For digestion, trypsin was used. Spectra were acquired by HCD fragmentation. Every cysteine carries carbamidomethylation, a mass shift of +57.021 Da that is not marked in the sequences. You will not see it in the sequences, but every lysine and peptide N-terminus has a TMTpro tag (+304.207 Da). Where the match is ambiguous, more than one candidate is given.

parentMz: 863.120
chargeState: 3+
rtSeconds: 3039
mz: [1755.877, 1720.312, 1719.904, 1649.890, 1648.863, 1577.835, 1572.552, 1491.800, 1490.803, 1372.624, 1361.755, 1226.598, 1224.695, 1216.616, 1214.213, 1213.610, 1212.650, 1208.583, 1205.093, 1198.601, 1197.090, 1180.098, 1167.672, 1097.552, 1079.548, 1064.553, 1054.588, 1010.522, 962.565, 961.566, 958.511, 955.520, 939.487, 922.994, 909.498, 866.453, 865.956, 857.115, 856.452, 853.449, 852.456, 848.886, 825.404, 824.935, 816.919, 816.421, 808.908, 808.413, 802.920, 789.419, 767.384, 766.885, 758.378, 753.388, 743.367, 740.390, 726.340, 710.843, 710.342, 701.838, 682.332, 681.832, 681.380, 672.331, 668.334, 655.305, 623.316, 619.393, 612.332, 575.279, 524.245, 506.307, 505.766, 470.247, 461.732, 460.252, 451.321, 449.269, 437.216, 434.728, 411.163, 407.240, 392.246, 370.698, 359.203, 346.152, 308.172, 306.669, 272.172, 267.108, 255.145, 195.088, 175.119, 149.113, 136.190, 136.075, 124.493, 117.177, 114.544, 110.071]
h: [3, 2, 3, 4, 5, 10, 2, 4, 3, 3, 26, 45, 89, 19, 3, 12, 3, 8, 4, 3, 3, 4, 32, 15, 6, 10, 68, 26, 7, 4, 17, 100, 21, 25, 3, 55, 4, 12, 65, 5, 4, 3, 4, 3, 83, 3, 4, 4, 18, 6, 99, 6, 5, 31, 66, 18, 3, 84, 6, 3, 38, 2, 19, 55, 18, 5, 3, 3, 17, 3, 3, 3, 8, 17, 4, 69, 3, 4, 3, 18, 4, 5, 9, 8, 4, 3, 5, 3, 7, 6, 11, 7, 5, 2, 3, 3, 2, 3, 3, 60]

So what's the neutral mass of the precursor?
In daltons, 2586.338, from (m/z − 1.00728) × 3.

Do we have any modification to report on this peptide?
No modifications to list.

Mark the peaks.
110.071 = H immonium; 136.075 = Y immonium; 175.119 = y1; 195.088 = HG internal; 255.145 = y2-NH3; 267.108 = EH internal; 272.172 = y2; 308.172 = HGL internal; 359.203 = y3; 392.246 = b1; 407.240 = HGLV internal; 411.163 = SEHG internal; 437.216 = EHGL internal; 449.269 = b2; 460.252 = y4; 575.279 = y5; 612.332 = b3; 655.305 = y6-NH3; 672.331 = y6; 681.380 = y13^2; 682.332 = b10^2; 701.838 = b11-H2O^2; 710.843 = b11^2; 726.340 = y7-NH3; 740.390 = b4; 743.367 = y7; 758.378 = b12-H2O^2; 767.384 = b12^2; 789.419 = y15^2; 808.413 = b13-NH3^2; 808.908 = b13-NH3^2 13C; 816.421 = y16-NH3^2; 816.919 = b13^2; 824.935 = y16^2; 856.452 = y8; 857.115 = precursor-H2O^3; 866.453 = b14^2; 922.994 = b15^2; 939.487 = b6; 955.520 = y9; 958.511 = b16^2; 1010.522 = b7; 1054.588 = y10; 1064.553 = b18^2; 1079.548 = b8-H2O; 1097.552 = b8; 1167.672 = y11; 1198.601 = b21-NH3^2; 1208.583 = b9-H2O; 1224.695 = y12; 1226.598 = b9; 1361.755 = y13; 1490.803 = y14; 1491.800 = y14 13C; 1577.835 = y15; 1648.863 = y16; 1719.904 = y17

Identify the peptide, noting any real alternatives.
1. SGYQQAASEHGLVVIAPDTSPR (confidence 0.99)

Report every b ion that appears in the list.
b1, b2, b3, b4, b6, b7, b8, b9, b10, b11, b12, b13, b14, b15, b16 and b18.

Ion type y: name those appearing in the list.
y1, y2, y3, y4, y5, y6, y7, y8, y9, y10, y11, y12, y13, y14, y15, y16 and y17.

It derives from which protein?
S-formylglutathione hydrolase (Esd, Q9R0P3), residues 65 to 86.

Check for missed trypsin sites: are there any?
No missed cleavages.